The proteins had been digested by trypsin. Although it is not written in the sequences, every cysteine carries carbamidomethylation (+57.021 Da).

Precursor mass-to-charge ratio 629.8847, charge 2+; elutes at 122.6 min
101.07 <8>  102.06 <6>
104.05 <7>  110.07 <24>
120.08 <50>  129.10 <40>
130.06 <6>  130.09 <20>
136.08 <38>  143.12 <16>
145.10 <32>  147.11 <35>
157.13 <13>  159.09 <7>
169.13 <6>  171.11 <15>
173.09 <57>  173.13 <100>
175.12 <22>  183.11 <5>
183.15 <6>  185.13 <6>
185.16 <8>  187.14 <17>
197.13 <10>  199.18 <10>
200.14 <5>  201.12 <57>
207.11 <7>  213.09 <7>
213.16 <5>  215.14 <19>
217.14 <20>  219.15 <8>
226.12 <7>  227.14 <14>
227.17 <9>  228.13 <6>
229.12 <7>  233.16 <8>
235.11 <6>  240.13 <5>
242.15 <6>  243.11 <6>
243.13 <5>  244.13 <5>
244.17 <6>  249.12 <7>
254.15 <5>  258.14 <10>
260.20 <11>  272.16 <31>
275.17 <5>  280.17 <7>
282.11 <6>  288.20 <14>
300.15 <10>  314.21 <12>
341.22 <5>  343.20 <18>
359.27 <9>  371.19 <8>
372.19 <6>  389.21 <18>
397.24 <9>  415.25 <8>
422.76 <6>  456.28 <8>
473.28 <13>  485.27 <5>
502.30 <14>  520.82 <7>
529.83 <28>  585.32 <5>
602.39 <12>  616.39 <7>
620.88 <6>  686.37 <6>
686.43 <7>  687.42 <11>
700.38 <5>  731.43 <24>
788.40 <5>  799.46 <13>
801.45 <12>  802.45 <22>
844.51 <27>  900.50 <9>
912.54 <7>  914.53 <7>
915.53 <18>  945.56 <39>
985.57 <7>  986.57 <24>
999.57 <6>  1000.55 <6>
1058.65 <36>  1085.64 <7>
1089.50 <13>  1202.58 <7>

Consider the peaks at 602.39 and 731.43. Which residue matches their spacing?
The residue mass of glutamate (E) is 129.04, which matches the gap of 129.04.

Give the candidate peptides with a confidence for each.
SIITLEKDVLK - near certain, 99%

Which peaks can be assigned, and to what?
a(2) at 173.13 | b(2) at 201.12 | y(1)-H2O at 129.10 | y(8) at 945.56 | y(9) at 1058.65 | y(1) at 147.11 | y(9)^2 at 529.83 | y(7) at 844.51 | y(6) at 731.43 | y(1)-NH3 at 130.09 | internal-KDV at 343.20 | y(8)^2 at 473.28 | y(5) at 602.39 | b(3) at 314.21 | y(2) at 260.20 | b(4)-H2O at 397.24 | y(3) at 359.27 | b(8) at 900.50 | b(4) at 415.25 | y(4)-H2O at 456.28 | y(9)-H2O^2 at 520.82 | b(9) at 999.57 | y(7)^2 at 422.76 | immonium E at 102.06 | parent-H2O^2 at 620.88 | b(2)-H2O at 183.11

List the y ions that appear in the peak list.
y1, y2, y3, y5, y6, y7, y8 and y9.

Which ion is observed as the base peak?
The ion a(2) accounts for m/z 173.13: the first 2 residues (SI), charge 1+, minus CO.

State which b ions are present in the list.
b2, b3, b4, b8 and b9.

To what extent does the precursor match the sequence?
Expected m/z 629.8845; deviation +0.4 ppm.